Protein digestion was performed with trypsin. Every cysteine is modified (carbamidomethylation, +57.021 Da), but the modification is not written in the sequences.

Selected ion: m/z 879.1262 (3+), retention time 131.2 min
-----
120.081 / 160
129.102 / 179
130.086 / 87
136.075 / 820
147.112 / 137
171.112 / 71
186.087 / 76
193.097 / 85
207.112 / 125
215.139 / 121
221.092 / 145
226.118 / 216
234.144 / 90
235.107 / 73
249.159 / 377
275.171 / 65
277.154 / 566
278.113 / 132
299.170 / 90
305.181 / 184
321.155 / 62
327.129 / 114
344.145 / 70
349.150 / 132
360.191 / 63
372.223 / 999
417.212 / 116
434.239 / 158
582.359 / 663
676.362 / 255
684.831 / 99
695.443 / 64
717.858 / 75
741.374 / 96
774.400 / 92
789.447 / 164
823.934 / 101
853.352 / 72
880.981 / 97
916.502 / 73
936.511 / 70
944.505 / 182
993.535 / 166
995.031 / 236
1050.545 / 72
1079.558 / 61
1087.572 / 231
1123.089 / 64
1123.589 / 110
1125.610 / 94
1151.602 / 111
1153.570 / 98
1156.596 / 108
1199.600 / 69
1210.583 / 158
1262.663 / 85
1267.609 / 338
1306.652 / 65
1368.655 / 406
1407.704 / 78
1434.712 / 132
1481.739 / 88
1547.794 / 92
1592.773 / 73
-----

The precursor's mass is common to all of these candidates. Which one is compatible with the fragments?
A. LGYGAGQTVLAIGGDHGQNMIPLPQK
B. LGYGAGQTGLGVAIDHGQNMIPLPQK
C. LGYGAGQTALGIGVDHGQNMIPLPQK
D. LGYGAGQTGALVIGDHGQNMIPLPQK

The answer is LGYGAGQTGALVIGDHGQNMIPLPQK, option D.

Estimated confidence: 99%
Peaks accounted for: [(372.223, "y3"), (136.075, "imm Y"), (582.359, "y5"), (995.031, "y19^2"), (1087.572, "y21^2"), (226.118, "int(PQ)"), (944.505, "y18^2"), (129.102, "y1-18"), (221.092, "int(GY)"), (147.112, "y1"), (1434.712, "y13"), (349.150, "int(GYGA)"), (278.113, "int(GYG)"), (1151.602, "y23^2"), (1123.589, "y22^2 M+1"), (823.934, "y15^2"), (1125.610, "y10"), (774.400, "y14^2"), (1547.794, "y14"), (130.086, "y1-17"), (1262.663, "y11"), (193.097, "int(GY-28)"), (186.087, "int(GQ)"), (717.858, "y13^2"), (1050.545, "y20-17^2"), (171.112, "b2"), (275.171, "y2"), (1123.089, "y22^2"), (695.443, "y6")]